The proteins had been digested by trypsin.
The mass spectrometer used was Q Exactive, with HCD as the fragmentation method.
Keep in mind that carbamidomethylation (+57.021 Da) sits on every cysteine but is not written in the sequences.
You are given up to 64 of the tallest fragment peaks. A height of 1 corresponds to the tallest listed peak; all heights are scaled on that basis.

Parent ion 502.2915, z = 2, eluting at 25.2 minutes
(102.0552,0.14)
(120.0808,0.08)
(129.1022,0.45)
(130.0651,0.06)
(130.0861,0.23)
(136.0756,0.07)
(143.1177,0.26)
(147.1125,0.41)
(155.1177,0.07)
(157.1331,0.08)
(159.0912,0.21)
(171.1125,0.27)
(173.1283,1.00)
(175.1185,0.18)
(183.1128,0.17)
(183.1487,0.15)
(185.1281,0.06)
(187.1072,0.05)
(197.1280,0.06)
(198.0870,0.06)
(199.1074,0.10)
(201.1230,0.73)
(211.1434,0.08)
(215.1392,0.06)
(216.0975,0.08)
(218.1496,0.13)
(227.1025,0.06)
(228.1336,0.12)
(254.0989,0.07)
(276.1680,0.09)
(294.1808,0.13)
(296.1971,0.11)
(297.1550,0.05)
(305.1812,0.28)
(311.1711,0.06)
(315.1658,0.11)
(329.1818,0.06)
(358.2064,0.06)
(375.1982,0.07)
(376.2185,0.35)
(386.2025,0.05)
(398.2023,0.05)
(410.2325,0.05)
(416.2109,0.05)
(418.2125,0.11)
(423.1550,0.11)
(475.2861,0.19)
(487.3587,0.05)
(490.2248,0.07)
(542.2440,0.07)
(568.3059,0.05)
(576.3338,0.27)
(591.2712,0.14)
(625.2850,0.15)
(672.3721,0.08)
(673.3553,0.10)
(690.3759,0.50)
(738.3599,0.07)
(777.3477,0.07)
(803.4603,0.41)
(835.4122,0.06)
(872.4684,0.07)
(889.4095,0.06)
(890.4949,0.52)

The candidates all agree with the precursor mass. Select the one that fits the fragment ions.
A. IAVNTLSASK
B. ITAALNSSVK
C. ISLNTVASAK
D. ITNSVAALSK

The answer is ISLNTVASAK, option C. Per candidate, the matched b and y ions number 5 for A, 3 for B, 10 for C and 5 for D.

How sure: secure, 99%
Peak identities:
147.11: y1 +K
218.15: y2 +A
305.18: y3 +S
376.22: y4 +A
475.29: y5 +V
576.33: y6 +T
690.38: y7 +N
803.46: y8 +L
890.49: y9 +S
201.12: b2 +IS
129.10: y1-H2O
130.09: y1-NH3
358.21: y4-H2O
672.37: y7-H2O
673.36: y7-NH3
183.11: b2-H2O
296.20: b3-H2O
173.13: a2
143.12: int(VA-CO)
171.11: int(VA)
198.09: int(NT-H2O)
216.10: int(NT)
228.13: int(LN)
297.16: int(SLN-H2O)
311.17: int(LNT-H2O)
315.17: int(SLN)
329.18: int(LNT)
386.20: int(NTVA)
416.21: int(SLNT)